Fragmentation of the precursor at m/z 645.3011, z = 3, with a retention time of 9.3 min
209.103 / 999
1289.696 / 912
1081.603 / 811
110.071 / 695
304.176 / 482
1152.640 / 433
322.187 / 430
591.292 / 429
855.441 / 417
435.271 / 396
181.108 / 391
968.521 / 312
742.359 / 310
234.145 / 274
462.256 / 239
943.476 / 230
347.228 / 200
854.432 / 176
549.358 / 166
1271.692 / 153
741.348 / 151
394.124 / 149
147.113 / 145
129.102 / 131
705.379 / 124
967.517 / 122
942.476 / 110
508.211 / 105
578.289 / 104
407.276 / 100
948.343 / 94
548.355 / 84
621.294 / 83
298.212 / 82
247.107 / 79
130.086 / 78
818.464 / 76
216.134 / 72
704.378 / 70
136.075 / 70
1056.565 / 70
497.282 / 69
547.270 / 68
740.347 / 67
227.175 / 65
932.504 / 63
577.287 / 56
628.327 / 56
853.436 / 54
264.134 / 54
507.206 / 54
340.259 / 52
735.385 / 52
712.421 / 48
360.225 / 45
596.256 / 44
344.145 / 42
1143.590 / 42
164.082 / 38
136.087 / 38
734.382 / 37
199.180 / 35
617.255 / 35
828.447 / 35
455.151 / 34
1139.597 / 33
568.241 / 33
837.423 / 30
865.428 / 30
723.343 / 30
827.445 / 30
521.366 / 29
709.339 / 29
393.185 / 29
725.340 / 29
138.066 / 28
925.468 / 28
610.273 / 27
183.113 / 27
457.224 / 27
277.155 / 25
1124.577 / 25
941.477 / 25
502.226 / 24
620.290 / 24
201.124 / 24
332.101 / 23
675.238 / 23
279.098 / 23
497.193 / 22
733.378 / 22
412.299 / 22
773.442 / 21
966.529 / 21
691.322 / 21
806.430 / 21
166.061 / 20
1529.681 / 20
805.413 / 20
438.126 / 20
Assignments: 147.113 [y1 +K]; 360.225 [y3 +NV]; 497.282 [y4 +H]; 628.327 [y5 +M]; 742.359 [y6 +N]; 855.441 [y7 +I]; 968.521 [y8 +I]; 1139.597 [y10 +GN]; 1529.681 [y13 +DDC[+57.0215]]; 129.102 [y1-H2O]; 130.086 [y1-NH3]; 725.340 [y6-NH3]; 502.226 [b4-H2O]; 617.255 [b5-H2O]; 948.343 [b8-H2O]; 264.134 [a2]; 110.071 [imm H]; 136.075 [imm Y]
Sequence: QYLDDC[+57.0215]GNIINMHNVK [99%]
Mods: carbamidomethylation on C6 | Chemical formula: C81H128N24O27S2 | Calculated mass: 1932.8822 Da | Explained intensity: 21% | Backbone bonds with an ion: 9 of 15 | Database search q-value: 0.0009 | Order not shown by the fragments: Q1-L3, D4-C6, G7-N8, N14-V15

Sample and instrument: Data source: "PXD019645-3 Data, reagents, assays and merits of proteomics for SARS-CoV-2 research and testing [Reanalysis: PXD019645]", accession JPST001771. The sample: material: cells. The protease here was trypsin. Analysis was carried out on Orbitrap Fusion Lumos.